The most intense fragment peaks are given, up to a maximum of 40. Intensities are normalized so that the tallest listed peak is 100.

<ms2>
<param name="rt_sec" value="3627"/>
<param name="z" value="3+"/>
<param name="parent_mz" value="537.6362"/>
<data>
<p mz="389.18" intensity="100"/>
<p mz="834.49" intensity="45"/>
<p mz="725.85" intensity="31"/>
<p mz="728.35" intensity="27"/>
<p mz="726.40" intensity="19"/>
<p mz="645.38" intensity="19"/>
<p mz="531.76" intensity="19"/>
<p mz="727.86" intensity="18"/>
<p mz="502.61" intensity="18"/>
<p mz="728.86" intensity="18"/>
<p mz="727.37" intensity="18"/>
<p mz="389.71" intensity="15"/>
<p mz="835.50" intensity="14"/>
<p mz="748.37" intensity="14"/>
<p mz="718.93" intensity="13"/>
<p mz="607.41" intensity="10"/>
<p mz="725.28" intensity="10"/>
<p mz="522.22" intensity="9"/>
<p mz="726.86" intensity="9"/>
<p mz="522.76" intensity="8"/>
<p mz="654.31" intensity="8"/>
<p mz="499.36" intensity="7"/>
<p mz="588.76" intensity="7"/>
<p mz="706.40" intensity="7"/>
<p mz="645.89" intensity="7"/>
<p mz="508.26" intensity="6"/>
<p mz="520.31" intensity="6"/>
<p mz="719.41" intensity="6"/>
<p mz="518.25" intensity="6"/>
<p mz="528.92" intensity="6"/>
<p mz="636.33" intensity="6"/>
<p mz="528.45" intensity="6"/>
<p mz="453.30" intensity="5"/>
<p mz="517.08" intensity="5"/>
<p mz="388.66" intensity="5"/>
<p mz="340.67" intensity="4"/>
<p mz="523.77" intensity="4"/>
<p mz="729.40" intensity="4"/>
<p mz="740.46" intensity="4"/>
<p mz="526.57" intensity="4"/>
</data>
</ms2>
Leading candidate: [TMTpro]-SRNDQVATLFR
Chance of being right: 99%
Mods: a TMTpro tag on the N-terminus
Calculated monoisotopic mass: 1609.8861 Da
Precursor mass error: +0.4 ppm
Explained intensity: 49%
Organism: Streptomyces formicae
Measured neutral mass: 1609.887 Da
Residues whose order the peaks leave open: S1-D4, A7-T8, L9-F10
Ion assignments: {"607.41": "y5", "706.40": "y6", "834.49": "y7", "389.18": "b4++", "453.30": "b5++", "502.61": "b6++", "588.76": "b8++", "718.93": "b10++", "518.25": "y4-H2O", "520.31": "a2", "645.38": "b9++ or b3-NH3", "531.76": "prec-H2O+++", "835.50": "y7 M+1"}

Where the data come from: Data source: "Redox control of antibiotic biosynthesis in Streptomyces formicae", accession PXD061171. Sampled organism(s): Streptomyces formicae. The sample: material: whole-cell biomass; medium: SFM agar; time: 5 days growth. The digestion used trypsin. Instrument: Orbitrap Eclipse (fragmentation by CID). The fragment scans are low resolution (about ±0.5 m/z).